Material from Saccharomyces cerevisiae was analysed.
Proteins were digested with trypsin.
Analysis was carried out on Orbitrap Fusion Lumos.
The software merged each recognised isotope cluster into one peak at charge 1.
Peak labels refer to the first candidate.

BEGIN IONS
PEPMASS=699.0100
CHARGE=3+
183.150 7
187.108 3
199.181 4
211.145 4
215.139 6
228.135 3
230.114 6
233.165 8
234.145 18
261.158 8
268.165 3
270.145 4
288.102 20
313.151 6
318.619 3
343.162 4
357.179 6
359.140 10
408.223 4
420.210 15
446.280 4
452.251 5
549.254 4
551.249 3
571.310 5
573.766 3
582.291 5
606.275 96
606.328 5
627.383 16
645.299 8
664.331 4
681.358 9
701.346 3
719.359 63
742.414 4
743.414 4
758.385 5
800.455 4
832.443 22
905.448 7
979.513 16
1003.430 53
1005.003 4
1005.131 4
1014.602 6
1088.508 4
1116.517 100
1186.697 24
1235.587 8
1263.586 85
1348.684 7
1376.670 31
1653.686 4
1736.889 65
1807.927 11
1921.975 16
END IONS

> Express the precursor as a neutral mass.
From (m/z − 1.00728) × 3 we get 2094.008 Da.

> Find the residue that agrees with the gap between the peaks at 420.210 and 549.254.
Peak-to-peak difference 129.044; matches glutamate (E), residue mass 129.043.

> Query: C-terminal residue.
Lysine (K).

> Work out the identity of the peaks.
234.145 (y2) | 288.102 (b2) | 357.179 (int(LGEG)) | 359.140 (b3) | 420.210 (y4) | 549.254 (y5) | 606.275 (y6) | 645.299 (int(PDRFE)) | 701.346 (y7-18) | 719.359 (y7) | 758.385 (int(PDRFEL)) | 832.443 (y8) | 979.513 (y9) | 1003.430 (b8) | 1116.517 (b9) | 1235.587 (a10) | 1263.586 (b10) | 1348.684 (a11) | 1376.670 (b11) | 1736.889 (y15) | 1807.927 (y16) | 1921.975 (y17)

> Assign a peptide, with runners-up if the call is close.
[+42.0106]-MNAPDRFELFLLGEGESK (confident)

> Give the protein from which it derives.
DNA-directed RNA polymerase II subunit RPB11 (RPB11, P38902), residues 1 to 18.

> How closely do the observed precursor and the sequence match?
Computed m/z 699.0103, giving -0.5 ppm error.